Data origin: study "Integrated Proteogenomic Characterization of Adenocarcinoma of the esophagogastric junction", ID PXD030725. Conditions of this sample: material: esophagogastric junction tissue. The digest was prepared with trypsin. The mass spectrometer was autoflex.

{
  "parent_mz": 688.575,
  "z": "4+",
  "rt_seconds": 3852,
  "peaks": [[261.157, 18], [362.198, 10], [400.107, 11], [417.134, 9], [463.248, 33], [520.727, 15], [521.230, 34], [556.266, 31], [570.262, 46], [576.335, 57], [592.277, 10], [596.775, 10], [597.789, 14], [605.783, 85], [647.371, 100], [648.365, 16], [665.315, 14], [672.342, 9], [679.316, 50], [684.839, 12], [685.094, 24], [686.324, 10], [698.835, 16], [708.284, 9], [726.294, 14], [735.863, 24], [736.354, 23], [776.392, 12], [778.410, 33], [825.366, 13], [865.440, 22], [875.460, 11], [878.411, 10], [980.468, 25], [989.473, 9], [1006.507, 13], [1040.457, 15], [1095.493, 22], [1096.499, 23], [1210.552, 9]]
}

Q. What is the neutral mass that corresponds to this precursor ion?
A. 2750.271 Da, found by subtracting 1.00728 from the m/z and multiplying the difference by 4.

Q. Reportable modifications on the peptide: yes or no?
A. Modifications to report: none.

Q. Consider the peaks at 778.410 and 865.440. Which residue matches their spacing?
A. Measured gap 87.030 versus residue mass 87.032: a match to serine (S).

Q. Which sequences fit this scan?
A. YGGHSSHVTNVAFLWDDSMALTTGGK
Certainty: firm

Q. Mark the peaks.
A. y7+ = 647.371; b12++ = 605.783; y6+ = 576.335; b13++ = 679.316; b11++ = 570.262; y8+ = 778.410; y5+ = 463.248; y10+ = 980.468; b14++ = 735.863; y11+ isotope = 1096.499; y9+ = 865.440; y11+ = 1095.493; y3+ = 261.157; b10+ = 1040.457; b10++ = 520.727; b7+ = 726.294; b8+ = 825.366; b12-H2O++ = 596.775; y4+ = 362.198; b12+ = 1210.552; b7-H2O+ = 708.284

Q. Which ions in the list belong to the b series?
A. b7, b8, b10, b11, b12, b13 and b14.

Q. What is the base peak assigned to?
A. Assignment for m/z 647.371: y7+, i.e. the last 7 residues (ALTTGGK), charge 1+.